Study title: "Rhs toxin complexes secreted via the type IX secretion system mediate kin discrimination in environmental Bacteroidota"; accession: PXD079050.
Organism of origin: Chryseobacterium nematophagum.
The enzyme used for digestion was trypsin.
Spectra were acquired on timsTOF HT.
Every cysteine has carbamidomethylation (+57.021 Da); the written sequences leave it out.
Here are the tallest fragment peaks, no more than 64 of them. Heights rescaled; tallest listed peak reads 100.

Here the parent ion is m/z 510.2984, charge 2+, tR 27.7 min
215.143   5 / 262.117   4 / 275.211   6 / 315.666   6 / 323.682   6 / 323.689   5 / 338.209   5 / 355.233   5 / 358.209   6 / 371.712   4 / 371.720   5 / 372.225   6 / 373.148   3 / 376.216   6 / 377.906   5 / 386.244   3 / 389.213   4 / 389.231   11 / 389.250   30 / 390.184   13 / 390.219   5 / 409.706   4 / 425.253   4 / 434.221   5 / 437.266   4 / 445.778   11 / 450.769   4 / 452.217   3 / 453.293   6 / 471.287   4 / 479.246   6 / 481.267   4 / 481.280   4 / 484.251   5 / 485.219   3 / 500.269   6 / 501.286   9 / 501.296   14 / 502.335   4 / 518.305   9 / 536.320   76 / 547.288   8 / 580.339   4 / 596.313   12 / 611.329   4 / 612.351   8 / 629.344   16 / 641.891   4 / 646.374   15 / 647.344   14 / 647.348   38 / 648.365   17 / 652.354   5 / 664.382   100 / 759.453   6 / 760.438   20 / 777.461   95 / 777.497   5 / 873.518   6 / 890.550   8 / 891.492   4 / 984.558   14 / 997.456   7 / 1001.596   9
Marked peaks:
m/z 275.21: y2
m/z 389.25: y3
m/z 536.32: y4
m/z 664.38: y5
m/z 777.46: y6
m/z 389.23: y6++
m/z 890.55: y7
m/z 445.78: y7++
m/z 372.23: y3-NH3
m/z 647.35: y5-NH3
m/z 760.44: y6-NH3
m/z 873.52: y7-NH3
m/z 437.27: y7-NH3++
m/z 338.21: b3-H2O
m/z 215.14: a2
m/z 501.30: parent-H2O++
m/z 262.12: int(FN)
m/z 355.23: int(LLQ)
Hits:
1) ELLQFNKK (prob. 0.99)
Mods: none; Formula: C47H78N12O13; Monoisotopic mass: 1018.5811 Da; Error: +1.1 ppm; Bonds covered: 6 of 7; Measured neutral mass: 1018.582 Da